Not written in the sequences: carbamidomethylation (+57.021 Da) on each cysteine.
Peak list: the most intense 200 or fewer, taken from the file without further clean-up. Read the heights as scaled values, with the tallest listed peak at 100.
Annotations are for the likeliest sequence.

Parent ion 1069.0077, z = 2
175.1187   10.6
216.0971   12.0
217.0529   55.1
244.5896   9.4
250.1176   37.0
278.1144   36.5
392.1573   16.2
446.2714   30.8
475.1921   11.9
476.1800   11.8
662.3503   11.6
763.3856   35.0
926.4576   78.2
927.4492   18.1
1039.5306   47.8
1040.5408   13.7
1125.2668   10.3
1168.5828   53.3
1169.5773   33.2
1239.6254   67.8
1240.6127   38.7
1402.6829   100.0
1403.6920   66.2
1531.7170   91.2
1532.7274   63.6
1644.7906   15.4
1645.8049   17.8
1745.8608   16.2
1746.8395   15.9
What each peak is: 175.12 -> y1 +R | 446.27 -> y4 +GTL | 662.35 -> y6 +SE | 763.39 -> y7 +T | 926.46 -> y8 +Y | 1039.53 -> y9 +I | 1168.58 -> y10 +E | 1239.63 -> y11 +A | 1402.68 -> y12 +Y | 1531.72 -> y13 +E | 1644.79 -> y14 +L | 1745.86 -> y15 +T | 278.11 -> b2 +NY | 392.16 -> b3 +N | 475.19 -> b4-H2O | 476.18 -> b4-NH3 | 250.12 -> a2 | 216.10 -> internal NT | 1040.54 -> y9 iso1 | 1169.58 -> y10 iso1 | 1403.69 -> y12 iso1 | 1532.73 -> y13 iso1 | 1645.80 -> y14 iso1
Leading candidate: NYNTLEYAEIYTSEGTLR (confidence 99%)
Formula: C94H141N23O34
Intensity explained: 86%
Backbone bonds with an ion: 13 of 17
Species: Streptococcus mutans
Neutral mass: 2136.001 Da

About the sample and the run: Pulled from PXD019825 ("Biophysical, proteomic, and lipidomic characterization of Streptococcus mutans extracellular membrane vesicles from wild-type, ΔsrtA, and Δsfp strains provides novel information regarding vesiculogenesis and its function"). Taxonomy: Streptococcus mutans serotype C. Proteins were cut into peptides with trypsin. Mass spectrometer: Q Exactive HF.